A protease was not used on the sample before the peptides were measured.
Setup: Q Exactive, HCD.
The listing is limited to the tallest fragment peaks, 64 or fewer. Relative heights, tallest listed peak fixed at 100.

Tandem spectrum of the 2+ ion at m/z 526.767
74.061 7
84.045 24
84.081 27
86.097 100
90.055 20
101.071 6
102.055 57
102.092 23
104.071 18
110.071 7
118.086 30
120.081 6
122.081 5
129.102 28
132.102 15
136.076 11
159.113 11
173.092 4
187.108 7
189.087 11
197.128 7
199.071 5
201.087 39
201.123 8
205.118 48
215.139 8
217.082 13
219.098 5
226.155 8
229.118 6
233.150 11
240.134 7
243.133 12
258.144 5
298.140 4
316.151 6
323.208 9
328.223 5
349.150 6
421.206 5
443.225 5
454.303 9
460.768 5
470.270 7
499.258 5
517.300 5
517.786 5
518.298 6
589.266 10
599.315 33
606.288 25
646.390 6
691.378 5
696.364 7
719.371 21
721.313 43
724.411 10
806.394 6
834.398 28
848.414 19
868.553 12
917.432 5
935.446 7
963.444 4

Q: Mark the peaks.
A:
- y1 +V, 118.086
- y2 +S, 205.118
- b2 +KE, 258.144
- b3 +Y, 421.206
- b5 +GQ, 606.288
- b6 +I, 719.371
- b7 +E, 848.414
- b8 +S, 935.446
- y2-18, 187.108
- y3-18, 316.151
- b2-18, 240.134
- b5-17, 589.266
- b8-18, 917.432
- a6, 691.378
- int. YGQ, 349.150
- imm E-18, 84.045
- imm K-17, 84.081
- imm L/I, 86.097
- imm Q, 101.071
- imm E, 102.055
- imm Y, 136.076

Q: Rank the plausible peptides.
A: KEYGQIESV (very strong)
Probable second peptide in the scan: KENAYDLEA [z=2] - y1 90.055, y2 219.098, b4 443.225, b6 721.313, b7 834.398, b8 963.444